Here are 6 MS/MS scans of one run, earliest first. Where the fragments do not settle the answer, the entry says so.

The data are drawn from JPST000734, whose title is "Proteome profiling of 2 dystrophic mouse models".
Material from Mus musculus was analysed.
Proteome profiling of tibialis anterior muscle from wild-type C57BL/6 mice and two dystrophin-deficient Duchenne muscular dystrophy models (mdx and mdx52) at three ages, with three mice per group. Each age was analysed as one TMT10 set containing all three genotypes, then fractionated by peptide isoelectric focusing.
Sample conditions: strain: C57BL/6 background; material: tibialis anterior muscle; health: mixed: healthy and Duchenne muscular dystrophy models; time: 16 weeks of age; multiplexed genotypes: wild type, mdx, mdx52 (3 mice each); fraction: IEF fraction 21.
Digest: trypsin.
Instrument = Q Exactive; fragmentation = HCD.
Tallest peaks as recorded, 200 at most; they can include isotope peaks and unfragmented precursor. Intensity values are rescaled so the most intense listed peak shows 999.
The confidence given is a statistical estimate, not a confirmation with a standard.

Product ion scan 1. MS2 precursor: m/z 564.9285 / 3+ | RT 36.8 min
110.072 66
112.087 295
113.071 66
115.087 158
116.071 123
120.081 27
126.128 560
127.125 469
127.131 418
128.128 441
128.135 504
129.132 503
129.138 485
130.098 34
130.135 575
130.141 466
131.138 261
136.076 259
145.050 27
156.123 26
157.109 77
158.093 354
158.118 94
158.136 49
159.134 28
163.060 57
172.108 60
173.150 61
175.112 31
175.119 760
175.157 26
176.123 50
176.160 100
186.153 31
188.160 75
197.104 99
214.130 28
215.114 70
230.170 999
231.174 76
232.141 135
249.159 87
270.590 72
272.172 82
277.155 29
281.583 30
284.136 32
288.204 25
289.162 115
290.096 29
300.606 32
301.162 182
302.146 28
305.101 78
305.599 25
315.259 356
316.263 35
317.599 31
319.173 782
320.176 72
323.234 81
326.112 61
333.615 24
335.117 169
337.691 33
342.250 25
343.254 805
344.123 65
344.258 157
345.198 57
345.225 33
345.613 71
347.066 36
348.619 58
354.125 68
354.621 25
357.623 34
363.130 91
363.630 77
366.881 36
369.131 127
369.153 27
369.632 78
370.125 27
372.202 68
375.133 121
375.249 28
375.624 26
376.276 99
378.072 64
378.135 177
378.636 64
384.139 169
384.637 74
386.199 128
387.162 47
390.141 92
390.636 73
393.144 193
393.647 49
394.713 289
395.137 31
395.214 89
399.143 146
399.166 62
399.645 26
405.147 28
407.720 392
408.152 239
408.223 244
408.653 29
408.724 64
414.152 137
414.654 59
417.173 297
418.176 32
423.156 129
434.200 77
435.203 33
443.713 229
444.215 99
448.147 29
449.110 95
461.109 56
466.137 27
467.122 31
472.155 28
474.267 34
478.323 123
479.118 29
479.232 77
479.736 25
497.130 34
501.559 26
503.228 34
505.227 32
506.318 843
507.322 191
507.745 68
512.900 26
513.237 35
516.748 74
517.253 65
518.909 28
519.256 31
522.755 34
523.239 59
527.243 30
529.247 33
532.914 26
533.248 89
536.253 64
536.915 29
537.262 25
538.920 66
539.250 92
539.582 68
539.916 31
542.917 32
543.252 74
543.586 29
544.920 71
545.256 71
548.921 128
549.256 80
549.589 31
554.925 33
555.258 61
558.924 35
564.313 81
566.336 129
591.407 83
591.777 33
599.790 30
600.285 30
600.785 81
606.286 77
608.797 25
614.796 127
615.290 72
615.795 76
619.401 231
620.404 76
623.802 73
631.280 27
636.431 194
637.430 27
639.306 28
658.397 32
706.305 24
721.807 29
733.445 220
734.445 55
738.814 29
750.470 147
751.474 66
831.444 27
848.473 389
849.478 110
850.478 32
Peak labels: 175.12 = y1 +R, 232.14 = y2 +G, 319.17 = y3 +S, 300.61 = y5++ +QD(ca), 344.12 = y6++ +S, 423.16 = y8++ +AS, 343.25 = b1 +(tmt)-L, 506.32 = b2 +Y, 619.40 = b3 +I, 733.45 = b4 +N, 848.47 = b5 +D, 157.11 = y1-H2O, 158.09 = y1-NH3, 214.13 = y2-H2O, 215.11 = y2-NH3, 301.16 = y3-H2O, 302.15 = y3-NH3, 335.12 = y6-H2O++, 414.15 = y8-H2O++, 831.44 = b5-NH3, 315.26 = a1, 478.32 = a2, 591.41 = a3, 558.92 = p-H2O+++, 249.16 = internal-YI-CO, 277.16 = internal-YI, 112.09 = immonium R-NH3, 136.08 = immonium Y, 230.17 = whole tag, 126.13 = reporter ion, 127.13 = reporter ion, 127.13 = reporter ion, 128.13 = reporter ion, 128.14 = reporter ion, 129.13 = reporter ion, 129.14 = reporter ion, 130.14 = reporter ion, 130.14 = reporter ion, 131.14 = reporter ion, 176.12 = y1 isotope, 231.17 = whole tag isotope, 316.26 = a1 isotope, 320.18 = y3 isotope, 344.26 = b1 isotope, 414.65 = y8-H2O++ isotope, 507.32 = b2 isotope, 620.40 = b3 isotope, 734.45 = b4 isotope, 849.48 = b5 isotope, 850.48 = b5 2nd isotope
Putative peptide: (tmt)-LYINDASSQDSGR + a calcium ion in place of two protons (+37.947 Da) (site open)
P(correct): 90%

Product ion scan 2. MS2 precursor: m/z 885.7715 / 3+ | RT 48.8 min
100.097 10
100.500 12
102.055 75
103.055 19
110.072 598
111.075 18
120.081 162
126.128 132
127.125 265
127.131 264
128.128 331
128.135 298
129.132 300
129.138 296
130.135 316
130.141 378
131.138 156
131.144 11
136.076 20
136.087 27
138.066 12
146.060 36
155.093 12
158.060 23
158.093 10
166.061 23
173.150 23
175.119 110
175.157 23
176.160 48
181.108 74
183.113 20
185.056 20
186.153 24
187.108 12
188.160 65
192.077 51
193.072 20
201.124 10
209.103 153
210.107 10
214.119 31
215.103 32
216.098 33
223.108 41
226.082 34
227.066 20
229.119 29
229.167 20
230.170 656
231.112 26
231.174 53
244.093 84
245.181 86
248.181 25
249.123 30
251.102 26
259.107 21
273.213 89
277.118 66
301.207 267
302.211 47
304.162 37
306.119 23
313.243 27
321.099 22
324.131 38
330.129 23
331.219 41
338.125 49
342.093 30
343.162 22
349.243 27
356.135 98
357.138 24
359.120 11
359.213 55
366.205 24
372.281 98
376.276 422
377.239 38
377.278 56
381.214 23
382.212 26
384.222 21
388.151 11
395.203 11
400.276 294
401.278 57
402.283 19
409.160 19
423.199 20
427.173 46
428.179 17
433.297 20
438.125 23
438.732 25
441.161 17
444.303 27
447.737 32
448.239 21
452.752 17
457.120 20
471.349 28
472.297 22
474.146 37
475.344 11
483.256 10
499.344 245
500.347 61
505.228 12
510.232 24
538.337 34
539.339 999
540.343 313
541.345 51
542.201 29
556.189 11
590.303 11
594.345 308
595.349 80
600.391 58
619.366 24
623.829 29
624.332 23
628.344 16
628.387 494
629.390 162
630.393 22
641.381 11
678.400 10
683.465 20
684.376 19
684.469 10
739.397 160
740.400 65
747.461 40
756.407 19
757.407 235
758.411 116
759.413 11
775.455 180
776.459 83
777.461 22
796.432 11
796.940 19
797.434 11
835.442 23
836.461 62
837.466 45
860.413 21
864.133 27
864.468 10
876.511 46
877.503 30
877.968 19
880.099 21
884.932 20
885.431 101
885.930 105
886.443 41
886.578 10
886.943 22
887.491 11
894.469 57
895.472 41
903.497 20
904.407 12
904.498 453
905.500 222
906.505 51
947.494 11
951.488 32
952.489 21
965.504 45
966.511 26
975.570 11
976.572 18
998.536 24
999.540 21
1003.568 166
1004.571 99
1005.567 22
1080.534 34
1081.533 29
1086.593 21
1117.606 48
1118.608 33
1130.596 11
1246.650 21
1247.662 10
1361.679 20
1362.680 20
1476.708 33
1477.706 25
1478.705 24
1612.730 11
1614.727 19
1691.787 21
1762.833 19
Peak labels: 376.28 = y1 +K(tmt), 539.34 = y2 +Y, 757.41 = y3 +W(diox), 894.47 = y4 +H, 447.74 = y4++, 965.50 = y5 +A, 483.26 = y5++, 1080.53 = y6 +D, 590.30 = y7++ +V, 301.21 = b1 +(tmt)-A, 400.28 = b2 +V, 499.34 = b3 +V, 628.39 = b4 +E, 775.46 = b5 +F, 904.50 = b6 +E, 1003.57 = b7 +V, 1117.61 = b8 +N, 1246.65 = b9 +E, 1361.68 = b10 +D, 1476.71 = b11 +D, 739.40 = y3-H2O, 273.21 = a1, 372.28 = a2, 471.35 = a3, 600.39 = a4, 747.46 = a5, 975.57 = a7, 880.10 = p-NH3+++, 181.11 = internal-AH-CO, 187.11 = internal-DV-CO, 201.12 = internal-VE-CO, 209.10 = internal-AH, 214.12 = internal-VN, 215.10 = internal-DV, 216.10 = internal-NE-CO, 226.08 = internal-NE-H2O, 229.12 = internal-VE, 244.09 = internal-NE, 249.12 = internal-EF-CO, 259.11 = internal-EF-H2O, 277.12 = internal-EF, 324.13 = internal-DAH, 330.13 = internal-DDV, 343.16 = internal-EVN, 356.14 = internal-HW(diox), 359.12 = internal-NED, 423.20 = internal-VDAH, 427.17 = internal-AHW(diox), 474.15 = internal-NEDD, 505.23 = internal-VEFE, 542.20 = internal-DAHW(diox), 102.06 = immonium E, 110.07 = immonium H, 120.08 = immonium F, 136.08 = immonium Y, 230.17 = whole tag, 126.13 = reporter ion, 127.13 = reporter ion, 127.13 = reporter ion, 128.13 = reporter ion, 128.14 = reporter ion, 129.13 = reporter ion, 129.14 = reporter ion, 130.14 = reporter ion, 130.14 = reporter ion, 131.14 = reporter ion, 131.14 = reporter ion, 111.08 = immonium H isotope, 210.11 = internal-AH isotope, 231.17 = whole tag isotope, 302.21 = b1 isotope, 357.14 = internal-HW(diox) isotope, 377.28 = y1 isotope, 401.28 = b2 isotope, 402.28 = b2 2nd isotope, 428.18 = internal-AHW(diox) isotope, 448.24 = y4++ isotope, 500.35 = b3 isotope, 540.34 = y2 isotope, 541.35 = y2 2nd isotope, 629.39 = b4 isotope, 630.39 = b4 2nd isotope, 740.40 = y3-H2O isotope, 758.41 = y3 isotope, 759.41 = y3 2nd isotope, 776.46 = b5 isotope, 777.46 = b5 2nd isotope, 895.47 = y4 isotope, 905.50 = b6 isotope, 906.51 = b6 2nd isotope, 966.51 = y5 isotope, 1004.57 = b7 isotope, 1005.57 = b7 2nd isotope, 1081.53 = y6 isotope, 1118.61 = b8 isotope, 1247.66 = b9 isotope, 1362.68 = b10 isotope, 1477.71 = b11 isotope, 1478.71 = b11 2nd isotope
Putative peptide: (tmt)-AVVEFEVNEDDVDAHW(diox)YK(tmt)
P(correct): 90%
Monoisotopic mass: 2654.2906 Da | Order not shown by the fragments: none

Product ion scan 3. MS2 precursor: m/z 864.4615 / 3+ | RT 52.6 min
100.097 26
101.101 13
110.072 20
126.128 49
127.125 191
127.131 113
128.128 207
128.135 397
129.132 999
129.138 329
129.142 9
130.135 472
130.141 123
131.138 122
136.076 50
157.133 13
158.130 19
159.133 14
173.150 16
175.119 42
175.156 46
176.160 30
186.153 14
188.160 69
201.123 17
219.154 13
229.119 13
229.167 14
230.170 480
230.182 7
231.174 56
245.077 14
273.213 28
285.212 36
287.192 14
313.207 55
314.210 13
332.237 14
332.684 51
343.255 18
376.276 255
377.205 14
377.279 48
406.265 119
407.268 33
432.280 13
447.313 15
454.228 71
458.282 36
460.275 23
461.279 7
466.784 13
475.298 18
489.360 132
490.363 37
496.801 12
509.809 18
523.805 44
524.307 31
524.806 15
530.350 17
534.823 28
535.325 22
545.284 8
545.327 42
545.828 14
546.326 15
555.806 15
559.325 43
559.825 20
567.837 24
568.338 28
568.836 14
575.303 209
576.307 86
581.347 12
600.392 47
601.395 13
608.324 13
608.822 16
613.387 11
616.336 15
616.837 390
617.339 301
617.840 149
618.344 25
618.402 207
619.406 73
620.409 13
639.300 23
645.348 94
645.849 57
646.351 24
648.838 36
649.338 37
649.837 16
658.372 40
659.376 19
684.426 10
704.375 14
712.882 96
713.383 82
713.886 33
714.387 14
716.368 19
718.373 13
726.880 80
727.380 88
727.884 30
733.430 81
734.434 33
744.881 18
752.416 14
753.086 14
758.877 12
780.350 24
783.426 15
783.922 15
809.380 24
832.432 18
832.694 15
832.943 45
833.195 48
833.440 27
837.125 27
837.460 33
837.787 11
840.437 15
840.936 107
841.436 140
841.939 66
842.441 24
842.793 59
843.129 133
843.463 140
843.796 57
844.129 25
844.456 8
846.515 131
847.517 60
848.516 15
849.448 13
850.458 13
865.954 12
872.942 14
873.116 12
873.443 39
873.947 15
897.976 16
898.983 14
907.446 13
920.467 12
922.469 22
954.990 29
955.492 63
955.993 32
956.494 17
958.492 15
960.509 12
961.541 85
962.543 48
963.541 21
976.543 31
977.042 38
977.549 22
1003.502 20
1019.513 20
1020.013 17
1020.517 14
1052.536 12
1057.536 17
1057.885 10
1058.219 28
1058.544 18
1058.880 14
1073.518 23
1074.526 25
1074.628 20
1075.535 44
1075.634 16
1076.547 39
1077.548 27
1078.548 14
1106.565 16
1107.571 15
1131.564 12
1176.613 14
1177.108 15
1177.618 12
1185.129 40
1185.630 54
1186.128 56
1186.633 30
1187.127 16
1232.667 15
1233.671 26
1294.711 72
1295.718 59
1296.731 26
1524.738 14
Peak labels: 376.28 = y1 +K(tmt), 489.36 = y2 +L, 618.40 = y3 +E, 733.43 = y4 +D, 846.52 = y5 +L, 961.54 = y6 +D, 1074.63 = y7 +I, 1294.71 = y9 +GY, 976.54 = y13++, 377.21 = b1 +(tmt)-M(ox), 639.30 = b3 +FD, 555.81 = b5++ +K(tmt)N, 648.84 = b7++ +AD, 758.88 = b9++ +GY, 872.94 = b11++ +ID, 600.39 = y3-H2O, 460.28 = b2-CH4SO, 575.30 = b3-CH4SO, 1232.67 = b7-CH4SO, 920.47 = b12-H2O++, 842.79 = p-CH4SO+++, 658.37 = internal-DK(tmt)NA, 136.08 = immonium Y, 230.17 = whole tag, 126.13 = reporter ion, 127.13 = reporter ion, 127.13 = reporter ion, 128.13 = reporter ion, 128.14 = reporter ion, 129.13 = reporter ion, 129.14 = reporter ion, 129.14 = reporter ion, 130.14 = reporter ion, 130.14 = reporter ion, 131.14 = reporter ion, 231.17 = whole tag isotope, 377.28 = y1 isotope, 461.28 = b2-CH4SO isotope, 490.36 = y2 isotope, 576.31 = b3-CH4SO isotope, 601.40 = y3-H2O isotope, 619.41 = y3 isotope, 620.41 = y3 2nd isotope, 649.34 = b7++ isotope, 649.84 = b7++ 2nd isotope, 659.38 = internal-DK(tmt)NA isotope, 734.43 = y4 isotope, 843.13 = p-CH4SO+++ isotope, 843.46 = p-CH4SO+++ 2nd isotope, 843.80 = p-CH4SO+++ 3rd isotope, 847.52 = y5 isotope, 848.52 = y5 2nd isotope, 873.44 = b11++ isotope, 873.95 = b11++ 2nd isotope, 962.54 = y6 isotope, 963.54 = y6 2nd isotope, 977.04 = y13++ isotope, 977.55 = y13++ 2nd isotope, 1075.63 = y7 isotope, 1233.67 = b7-CH4SO isotope, 1295.72 = y9 isotope, 1296.73 = y9 2nd isotope
Putative peptide: (tmt)-M(ox)FDK(tmt)NADGYIDLDELK(tmt) via the M+1 peak
P(correct): 99%
Monoisotopic mass: 2589.3605 Da | Order not shown by the fragments: F2-D3, K4-N5, A6-D7, G8-Y9

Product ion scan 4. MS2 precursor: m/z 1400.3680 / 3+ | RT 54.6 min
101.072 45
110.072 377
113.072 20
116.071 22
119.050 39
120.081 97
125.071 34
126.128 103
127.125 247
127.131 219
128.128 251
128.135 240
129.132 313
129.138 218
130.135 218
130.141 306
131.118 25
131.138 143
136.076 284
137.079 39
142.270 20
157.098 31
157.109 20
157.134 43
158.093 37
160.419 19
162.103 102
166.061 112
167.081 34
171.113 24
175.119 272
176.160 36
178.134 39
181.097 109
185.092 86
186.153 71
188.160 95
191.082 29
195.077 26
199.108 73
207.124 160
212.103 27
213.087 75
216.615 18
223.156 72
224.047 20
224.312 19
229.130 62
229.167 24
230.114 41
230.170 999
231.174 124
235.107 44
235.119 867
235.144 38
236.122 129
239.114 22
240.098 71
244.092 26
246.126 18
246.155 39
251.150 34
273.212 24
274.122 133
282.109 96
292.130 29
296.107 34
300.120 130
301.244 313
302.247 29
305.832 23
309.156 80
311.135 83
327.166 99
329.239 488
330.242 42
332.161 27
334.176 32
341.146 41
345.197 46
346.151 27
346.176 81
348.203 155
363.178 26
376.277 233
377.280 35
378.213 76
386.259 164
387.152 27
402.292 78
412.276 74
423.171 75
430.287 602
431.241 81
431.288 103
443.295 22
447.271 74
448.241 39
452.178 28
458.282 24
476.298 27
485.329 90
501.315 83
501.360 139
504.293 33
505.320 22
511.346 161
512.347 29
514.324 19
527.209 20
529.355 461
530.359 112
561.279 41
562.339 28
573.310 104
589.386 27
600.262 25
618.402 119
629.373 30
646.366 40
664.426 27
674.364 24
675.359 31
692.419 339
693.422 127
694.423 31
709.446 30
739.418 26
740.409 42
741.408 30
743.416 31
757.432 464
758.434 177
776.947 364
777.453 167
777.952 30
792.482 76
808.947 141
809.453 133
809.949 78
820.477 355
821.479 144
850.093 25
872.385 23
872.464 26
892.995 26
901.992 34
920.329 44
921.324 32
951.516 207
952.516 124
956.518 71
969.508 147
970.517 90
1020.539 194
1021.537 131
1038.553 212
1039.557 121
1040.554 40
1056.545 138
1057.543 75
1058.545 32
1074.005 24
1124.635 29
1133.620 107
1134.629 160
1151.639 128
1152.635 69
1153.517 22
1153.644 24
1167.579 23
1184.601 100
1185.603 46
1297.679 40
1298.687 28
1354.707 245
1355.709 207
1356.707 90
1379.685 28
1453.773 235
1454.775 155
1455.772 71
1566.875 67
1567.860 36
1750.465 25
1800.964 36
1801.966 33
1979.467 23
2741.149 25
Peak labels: 175.12 = y1 +R, 246.16 = y2 +A, 501.32 = y5 +AAL, 629.37 = y6 +Q, 757.43 = y7 +Q, 872.46 = y8 +D, 969.51 = y9 +P, 1056.55 = y10 +S, 1184.60 = y11 +Q, 1297.68 = y12 +I, 1354.71 = y13 +G, 1453.77 = y14 +V, 1800.96 = y17 +PHI, 329.24 = b1 +(tmt)-V, 430.29 = b2 +T, 529.36 = b3 +V, 692.42 = b4 +Y, 820.48 = b5 +Q, 951.52 = b6 +M, 1038.55 = b7 +S, 1151.64 = b8 +L, 157.11 = y1-H2O, 158.09 = y1-NH3, 229.13 = y2-NH3, 740.41 = y7-NH3, 1167.58 = y11-NH3, 412.28 = b2-H2O, 511.35 = b3-H2O, 1020.54 = b7-H2O, 1133.62 = b8-H2O, 301.24 = a1, 402.29 = a2, 501.36 = a3, 664.43 = a4, 792.48 = a5, 157.10 = internal-VG, 167.08 = internal-PS-H2O, 171.11 = internal-GI, 181.10 = internal-PT-H2O, 185.09 = internal-PS, 199.11 = internal-PT, 207.12 = internal-PH-CO, 212.10 = internal-TQ-H2O, 213.09 = internal-DP, 223.16 = internal-HI-CO, 230.11 = internal-TQ, 235.12 = internal-PH, 244.09 = internal-DQ, 251.15 = internal-HI, 282.11 = internal-PSD-H2O, 292.13 = internal-YQ, 300.12 = internal-PSD, 309.16 = internal-PTQ-H2O, 327.17 = internal-PTQ, 332.16 = internal-MSL, 341.15 = internal-PDQ, 348.20 = internal-PHI, 363.18 = internal-QPH, 387.15 = internal-PSDS, 423.17 = internal-YQM, 447.27 = internal-PHIV, 504.29 = internal-PHIVG, 561.28 = internal-PTQPH, 674.36 = internal-PTQPHI, 101.07 = immonium Q, 110.07 = immonium H, 136.08 = immonium Y, 230.17 = whole tag, 126.13 = reporter ion, 127.13 = reporter ion, 127.13 = reporter ion, 128.13 = reporter ion, 128.14 = reporter ion, 129.13 = reporter ion, 129.14 = reporter ion, 130.14 = reporter ion, 130.14 = reporter ion, 131.14 = reporter ion, 137.08 = immonium Y isotope, 231.17 = whole tag isotope, 236.12 = internal-PH isotope, 302.25 = a1 isotope, 330.24 = b1 isotope, 431.29 = b2 isotope, 512.35 = b3-H2O isotope, 530.36 = b3 isotope, 693.42 = b4 isotope, 694.42 = b4 2nd isotope, 741.41 = y7-NH3 isotope, 758.43 = y7 isotope, 821.48 = b5 isotope, 952.52 = b6 isotope, 970.52 = y9 isotope, 1021.54 = b7-H2O isotope, 1039.56 = b7 isotope, 1040.55 = b7 2nd isotope, 1057.54 = y10 isotope, 1058.55 = y10 2nd isotope, 1134.63 = b8-H2O isotope, 1152.64 = b8 isotope, 1153.64 = b8 2nd isotope, 1185.60 = y11 isotope, 1298.69 = y12 isotope, 1355.71 = y13 isotope, 1356.71 = y13 2nd isotope, 1454.78 = y14 isotope, 1455.77 = y14 2nd isotope, 1801.97 = y17 isotope
Putative peptide: (tmt)-VTVYQMSLPSDSTGMEDPTQPHIVGIQSPDQQAALAR via the M+2 peak
P(correct): 98%
Monoisotopic mass: 4196.0721 Da | Order not shown by the fragments: P9-Q20, P21-I23, A33-L35

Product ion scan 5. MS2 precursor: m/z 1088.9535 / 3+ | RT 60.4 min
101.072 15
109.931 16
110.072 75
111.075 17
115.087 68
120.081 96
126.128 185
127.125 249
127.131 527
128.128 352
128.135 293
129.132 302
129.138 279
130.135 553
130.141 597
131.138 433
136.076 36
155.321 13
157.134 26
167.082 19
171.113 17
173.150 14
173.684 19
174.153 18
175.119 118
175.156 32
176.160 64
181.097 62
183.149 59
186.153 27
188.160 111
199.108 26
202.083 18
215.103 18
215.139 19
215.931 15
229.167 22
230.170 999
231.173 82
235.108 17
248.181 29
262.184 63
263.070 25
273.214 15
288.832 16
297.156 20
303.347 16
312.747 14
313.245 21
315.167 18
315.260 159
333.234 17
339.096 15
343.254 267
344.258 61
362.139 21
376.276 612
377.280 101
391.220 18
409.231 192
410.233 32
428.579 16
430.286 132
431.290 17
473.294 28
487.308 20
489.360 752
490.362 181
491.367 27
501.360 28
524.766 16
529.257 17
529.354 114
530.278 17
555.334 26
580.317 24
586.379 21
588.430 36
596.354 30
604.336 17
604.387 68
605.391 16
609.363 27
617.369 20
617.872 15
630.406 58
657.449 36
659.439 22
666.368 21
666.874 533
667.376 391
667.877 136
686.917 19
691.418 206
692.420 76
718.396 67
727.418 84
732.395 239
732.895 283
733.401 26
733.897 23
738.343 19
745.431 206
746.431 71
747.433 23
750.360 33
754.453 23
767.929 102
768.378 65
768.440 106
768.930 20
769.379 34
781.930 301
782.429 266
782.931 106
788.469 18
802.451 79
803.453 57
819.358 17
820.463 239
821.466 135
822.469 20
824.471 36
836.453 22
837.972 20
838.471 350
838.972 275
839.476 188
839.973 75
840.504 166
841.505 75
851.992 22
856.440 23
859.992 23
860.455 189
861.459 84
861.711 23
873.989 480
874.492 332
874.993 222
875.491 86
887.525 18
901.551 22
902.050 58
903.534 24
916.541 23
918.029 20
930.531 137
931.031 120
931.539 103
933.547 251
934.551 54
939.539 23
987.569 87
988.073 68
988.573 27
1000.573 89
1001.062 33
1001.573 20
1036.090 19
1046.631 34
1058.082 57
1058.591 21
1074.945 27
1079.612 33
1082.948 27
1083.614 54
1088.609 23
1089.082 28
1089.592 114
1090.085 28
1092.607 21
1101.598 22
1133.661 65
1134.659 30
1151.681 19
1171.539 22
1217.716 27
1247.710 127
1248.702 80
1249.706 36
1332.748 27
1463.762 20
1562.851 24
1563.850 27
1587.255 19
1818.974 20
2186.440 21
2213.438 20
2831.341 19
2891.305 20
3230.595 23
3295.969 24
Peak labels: 376.28 = y1 +K(tmt), 489.36 = y2 +L, 604.39 = y3 +D, 691.42 = y4 +S, 820.46 = y5 +E, 933.55 = y6 +I, 1046.63 = y7 +L, 1133.66 = y8 +S, 343.25 = b1 +(tmt)-L, 430.29 = b2 +S, 529.35 = b3 +V, 630.41 = b4 +T, 745.43 = b5 +D, 860.46 = b6 +D, 1217.72 = b7 +K(tmt), 609.36 = b7++, 1332.75 = b8 +D, 666.87 = b8++, 732.40 = b9++ +M, 1562.85 = b10 +V, 781.93 = b10++, 838.47 = b11++ +L, 873.99 = b12++ +A, 930.53 = b13++ +L, 586.38 = y3-H2O, 802.45 = y5-H2O, 727.42 = b5-H2O, 315.26 = a1, 501.36 = a3, 1082.95 = p-NH3+++, 473.29 = internal-DK(tmt), 604.34 = internal-K(tmt)DM, 230.17 = whole tag, 126.13 = reporter ion, 127.13 = reporter ion, 127.13 = reporter ion, 128.13 = reporter ion, 128.14 = reporter ion, 129.13 = reporter ion, 129.14 = reporter ion, 130.14 = reporter ion, 130.14 = reporter ion, 131.14 = reporter ion, 231.17 = whole tag isotope, 344.26 = b1 isotope, 377.28 = y1 isotope, 431.29 = b2 isotope, 490.36 = y2 isotope, 491.37 = y2 2nd isotope, 605.39 = y3 isotope, 667.38 = b8++ isotope, 667.88 = b8++ 2nd isotope, 692.42 = y4 isotope, 732.90 = b9++ isotope, 733.40 = b9++ 2nd isotope, 733.90 = b9++ 3rd isotope, 746.43 = b5 isotope, 747.43 = b5 2nd isotope, 782.43 = b10++ isotope, 782.93 = b10++ 2nd isotope, 803.45 = y5-H2O isotope, 821.47 = y5 isotope, 822.47 = y5 2nd isotope, 838.97 = b11++ isotope, 839.48 = b11++ 2nd isotope, 839.97 = b11++ 3rd isotope, 861.46 = b6 isotope, 874.49 = b12++ isotope, 874.99 = b12++ 2nd isotope, 875.49 = b12++ 3rd isotope, 931.03 = b13++ isotope, 931.54 = b13++ 2nd isotope, 934.55 = y6 isotope, 1134.66 = y8 isotope, 1563.85 = b10 isotope
Putative peptide: (tmt)-LSVTDDK(tmt)DMVLALRN(deam)SLIESDLK(tmt) via the M+1 peak
P(correct): 70%
Close rivals: (tmt)-LSVTDDK(tmt)DMVLALRNSLIESDLK(tmt) via the M+2 peak, 20%
The extra dalton could be deamidation or an isotope peak.

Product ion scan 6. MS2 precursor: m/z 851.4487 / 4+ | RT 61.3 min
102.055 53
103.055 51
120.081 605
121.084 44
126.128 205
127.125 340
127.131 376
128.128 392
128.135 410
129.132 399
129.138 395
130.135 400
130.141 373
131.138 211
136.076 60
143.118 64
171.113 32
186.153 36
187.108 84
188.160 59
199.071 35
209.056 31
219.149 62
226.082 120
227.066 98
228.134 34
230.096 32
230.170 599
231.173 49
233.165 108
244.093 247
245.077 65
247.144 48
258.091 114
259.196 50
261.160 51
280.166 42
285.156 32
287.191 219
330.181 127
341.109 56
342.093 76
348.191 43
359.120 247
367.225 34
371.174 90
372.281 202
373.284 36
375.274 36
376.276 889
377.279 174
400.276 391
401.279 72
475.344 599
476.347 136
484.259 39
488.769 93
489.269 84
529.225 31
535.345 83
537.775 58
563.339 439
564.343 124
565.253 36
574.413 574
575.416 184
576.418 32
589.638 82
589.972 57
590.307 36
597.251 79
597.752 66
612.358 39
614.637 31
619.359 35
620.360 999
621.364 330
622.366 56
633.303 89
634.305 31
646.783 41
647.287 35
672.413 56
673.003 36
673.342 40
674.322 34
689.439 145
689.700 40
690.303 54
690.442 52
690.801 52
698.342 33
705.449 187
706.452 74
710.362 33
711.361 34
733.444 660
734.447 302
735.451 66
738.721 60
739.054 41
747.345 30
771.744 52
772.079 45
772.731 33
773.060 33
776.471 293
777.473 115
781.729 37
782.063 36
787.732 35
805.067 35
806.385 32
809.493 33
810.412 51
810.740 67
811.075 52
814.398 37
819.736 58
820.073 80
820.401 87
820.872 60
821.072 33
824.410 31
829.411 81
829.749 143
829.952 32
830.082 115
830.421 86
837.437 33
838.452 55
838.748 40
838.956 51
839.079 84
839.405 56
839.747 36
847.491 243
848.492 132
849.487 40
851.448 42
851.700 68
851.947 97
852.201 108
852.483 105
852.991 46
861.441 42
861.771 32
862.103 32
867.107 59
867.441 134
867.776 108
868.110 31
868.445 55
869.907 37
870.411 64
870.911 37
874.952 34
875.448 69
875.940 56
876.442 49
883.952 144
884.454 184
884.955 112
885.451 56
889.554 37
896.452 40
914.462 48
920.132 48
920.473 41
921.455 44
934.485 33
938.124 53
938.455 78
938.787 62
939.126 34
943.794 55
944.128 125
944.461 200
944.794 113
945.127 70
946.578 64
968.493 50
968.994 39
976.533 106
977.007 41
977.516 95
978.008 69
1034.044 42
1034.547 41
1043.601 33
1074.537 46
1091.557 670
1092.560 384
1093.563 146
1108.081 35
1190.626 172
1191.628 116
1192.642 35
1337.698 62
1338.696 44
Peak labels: none
Putative peptide: unassigned